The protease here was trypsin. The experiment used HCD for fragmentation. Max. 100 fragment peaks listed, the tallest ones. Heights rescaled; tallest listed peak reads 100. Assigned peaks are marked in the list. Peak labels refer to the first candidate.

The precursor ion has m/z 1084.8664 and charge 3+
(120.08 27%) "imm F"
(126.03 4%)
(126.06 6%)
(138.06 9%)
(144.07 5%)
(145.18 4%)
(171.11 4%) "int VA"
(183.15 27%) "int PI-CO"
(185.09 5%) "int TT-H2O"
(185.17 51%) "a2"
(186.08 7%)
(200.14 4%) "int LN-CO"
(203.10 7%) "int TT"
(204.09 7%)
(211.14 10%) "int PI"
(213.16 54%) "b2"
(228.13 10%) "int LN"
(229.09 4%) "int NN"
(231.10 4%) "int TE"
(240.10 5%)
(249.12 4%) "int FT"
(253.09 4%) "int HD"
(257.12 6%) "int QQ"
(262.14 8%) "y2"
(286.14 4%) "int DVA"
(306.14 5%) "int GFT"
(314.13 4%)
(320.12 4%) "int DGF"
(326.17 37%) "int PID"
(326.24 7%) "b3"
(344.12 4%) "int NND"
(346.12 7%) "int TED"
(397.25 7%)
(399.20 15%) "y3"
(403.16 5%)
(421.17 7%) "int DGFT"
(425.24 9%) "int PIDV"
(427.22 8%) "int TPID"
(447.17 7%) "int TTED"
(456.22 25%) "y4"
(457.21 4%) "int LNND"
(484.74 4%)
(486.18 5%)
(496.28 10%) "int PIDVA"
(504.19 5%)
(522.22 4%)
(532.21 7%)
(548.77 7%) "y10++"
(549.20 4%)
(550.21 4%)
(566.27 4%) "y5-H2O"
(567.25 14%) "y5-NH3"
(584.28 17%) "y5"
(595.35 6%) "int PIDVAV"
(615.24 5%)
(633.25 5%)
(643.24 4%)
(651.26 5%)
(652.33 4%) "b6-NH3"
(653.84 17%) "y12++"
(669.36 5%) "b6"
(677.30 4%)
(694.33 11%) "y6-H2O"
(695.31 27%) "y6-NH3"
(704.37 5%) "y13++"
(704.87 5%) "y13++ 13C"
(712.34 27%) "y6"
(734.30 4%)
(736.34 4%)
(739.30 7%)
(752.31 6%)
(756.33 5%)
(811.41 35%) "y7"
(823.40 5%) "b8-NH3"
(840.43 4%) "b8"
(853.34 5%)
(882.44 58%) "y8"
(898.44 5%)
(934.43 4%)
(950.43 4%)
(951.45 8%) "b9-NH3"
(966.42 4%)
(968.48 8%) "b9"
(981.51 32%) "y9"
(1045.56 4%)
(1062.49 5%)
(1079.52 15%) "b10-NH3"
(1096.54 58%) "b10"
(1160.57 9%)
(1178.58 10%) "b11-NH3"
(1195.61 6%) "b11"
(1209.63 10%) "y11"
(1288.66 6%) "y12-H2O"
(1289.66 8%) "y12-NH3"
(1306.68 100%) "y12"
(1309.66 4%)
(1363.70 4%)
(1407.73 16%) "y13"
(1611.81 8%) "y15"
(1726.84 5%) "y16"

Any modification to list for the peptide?
No.

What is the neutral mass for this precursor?
M = (m/z − 1.00728) × 3 = 3251.577 Da.

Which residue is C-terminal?
Lysine, i.e. K.

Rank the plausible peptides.
VLLNNDGNQQVTTEDGFTPIDVAVQQGHDK [99%]

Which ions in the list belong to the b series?
b2, b3, b6, b8, b9, b10 and b11.

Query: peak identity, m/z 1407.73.
The ion at m/z 1407.73 is y13, corresponding to the last 13 residues (TPIDVAVQQGHDK), charge 1+.